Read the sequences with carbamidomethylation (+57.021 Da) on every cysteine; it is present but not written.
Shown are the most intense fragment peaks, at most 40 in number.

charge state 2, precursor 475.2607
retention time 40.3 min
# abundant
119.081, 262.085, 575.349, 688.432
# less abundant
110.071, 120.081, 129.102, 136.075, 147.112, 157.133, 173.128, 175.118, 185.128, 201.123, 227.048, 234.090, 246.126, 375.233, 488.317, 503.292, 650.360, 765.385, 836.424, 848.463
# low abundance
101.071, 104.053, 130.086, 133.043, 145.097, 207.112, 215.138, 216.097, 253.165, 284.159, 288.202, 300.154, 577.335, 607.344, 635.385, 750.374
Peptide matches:
  TCLSLLSR (prob. 99%)
Theoretical neutral mass: 948.5063 Da
Intensity explained: 39%
Bonds covered: 6 of 7
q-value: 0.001
Labelled peaks: imm C(cam) = 133.04 | y1 = 175.12 | a2 = 234.09 | b2 = 262.09 | y3 = 375.23 | y4 = 488.32 | y5 = 575.35 | y6 = 688.43 | y7 = 848.46

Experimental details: This sample is of Actinia fragacea origin. Proteome survey of the sea anemone Actinia fragacea, comparing the venomous nematocyst extract with four tissues (acrorhagi, tentacles, mesenteric filaments, column) and mucus secretion. Nematocysts were isolated from pooled tentacles of specimen batches, and tissues and mucus were dissected from three specimens, to catalogue toxins, antimicrobial peptides and other bioactive proteins. Peptides were generated by digestion with trypsin. Recorded on Q Exactive HF.